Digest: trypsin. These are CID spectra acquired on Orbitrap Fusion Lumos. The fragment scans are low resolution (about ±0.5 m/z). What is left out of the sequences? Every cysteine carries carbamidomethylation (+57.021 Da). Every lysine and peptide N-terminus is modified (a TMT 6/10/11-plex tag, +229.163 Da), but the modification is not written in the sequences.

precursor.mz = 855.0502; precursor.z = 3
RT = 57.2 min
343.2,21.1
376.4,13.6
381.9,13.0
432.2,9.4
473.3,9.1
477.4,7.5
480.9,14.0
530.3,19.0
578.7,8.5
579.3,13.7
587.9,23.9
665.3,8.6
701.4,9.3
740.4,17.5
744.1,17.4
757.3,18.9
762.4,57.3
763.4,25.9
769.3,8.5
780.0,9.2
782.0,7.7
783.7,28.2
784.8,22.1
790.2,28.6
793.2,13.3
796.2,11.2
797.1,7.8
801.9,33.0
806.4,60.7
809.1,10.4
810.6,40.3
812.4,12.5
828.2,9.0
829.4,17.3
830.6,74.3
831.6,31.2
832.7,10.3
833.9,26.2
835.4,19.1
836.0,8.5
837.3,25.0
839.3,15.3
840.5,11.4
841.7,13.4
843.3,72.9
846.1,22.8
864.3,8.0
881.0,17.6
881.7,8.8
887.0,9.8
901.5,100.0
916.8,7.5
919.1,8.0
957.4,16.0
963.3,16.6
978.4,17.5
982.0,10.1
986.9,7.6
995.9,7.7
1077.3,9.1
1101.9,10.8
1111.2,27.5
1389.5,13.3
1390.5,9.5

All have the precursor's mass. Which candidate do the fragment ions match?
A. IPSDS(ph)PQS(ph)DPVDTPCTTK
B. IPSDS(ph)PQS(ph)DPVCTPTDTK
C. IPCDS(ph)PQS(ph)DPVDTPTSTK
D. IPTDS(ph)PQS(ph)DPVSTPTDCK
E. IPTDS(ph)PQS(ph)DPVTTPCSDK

C

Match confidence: secure
Peak assignments: {"b1": 343.2, "y1": 376.4, "y5^2": 381.9, "y2": 477.4, "y9^2": 587.9, "y4": 665.3, "y5": 762.4, "y5 isotope": 763.4, "b11^2 or y12^2": 793.2, "b12-H3PO4^2": 801.9, "y13^2 or b12-H2O^2": 841.7, "b5-H2O": 864.3, "b13^2": 901.5, "y7": 978.4, "y8": 1077.3, "y17^2": 1111.2, "b9": 1389.5, "b9 isotope": 1390.5}